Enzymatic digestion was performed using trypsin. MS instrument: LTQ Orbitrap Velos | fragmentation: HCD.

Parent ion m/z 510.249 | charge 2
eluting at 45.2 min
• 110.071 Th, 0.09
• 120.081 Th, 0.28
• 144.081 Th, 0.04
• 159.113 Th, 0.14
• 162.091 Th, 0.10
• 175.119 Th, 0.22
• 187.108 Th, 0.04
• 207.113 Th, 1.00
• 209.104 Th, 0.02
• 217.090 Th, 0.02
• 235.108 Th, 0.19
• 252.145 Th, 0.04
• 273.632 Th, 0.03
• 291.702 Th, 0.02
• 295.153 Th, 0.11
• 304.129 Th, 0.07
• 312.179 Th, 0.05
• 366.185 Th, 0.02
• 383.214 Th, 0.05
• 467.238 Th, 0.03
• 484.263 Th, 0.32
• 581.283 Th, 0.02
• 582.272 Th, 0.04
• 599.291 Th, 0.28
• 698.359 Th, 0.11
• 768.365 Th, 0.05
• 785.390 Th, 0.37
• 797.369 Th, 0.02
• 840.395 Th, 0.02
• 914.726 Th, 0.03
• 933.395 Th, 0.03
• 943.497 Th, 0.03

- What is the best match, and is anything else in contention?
  SFSVDTAHR
Assignment confidence: firm, 99%
Competing matches: n/a

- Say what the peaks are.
  175.119 (y(1)); 312.179 (y(2)); 383.214 (y(3)); 484.263 (y(4)); 599.291 (y(5)); 698.359 (y(6)); 785.390 (y(7)); 235.108 (b(2)); 295.153 (y(2)-NH3); 366.185 (y(3)-NH3); 467.238 (y(4)-NH3); 581.283 (y(5)-H2O); 768.365 (y(7)-NH3); 304.129 (b(3)-H2O); 207.113 (a(2)); 159.113 (internal-SV-CO); 187.108 (internal-SV); 209.104 (internal-AH); 110.071 (imm(H)); 120.081 (imm(F))

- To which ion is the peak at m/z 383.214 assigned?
  The peak at m/z 383.214 is the ion y(3), which here means the last 3 residues (AHR), charge 1+.

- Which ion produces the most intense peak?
  At m/z 207.113 the ion is a(2), which denotes the first 2 residues (SF), charge 1+, minus CO.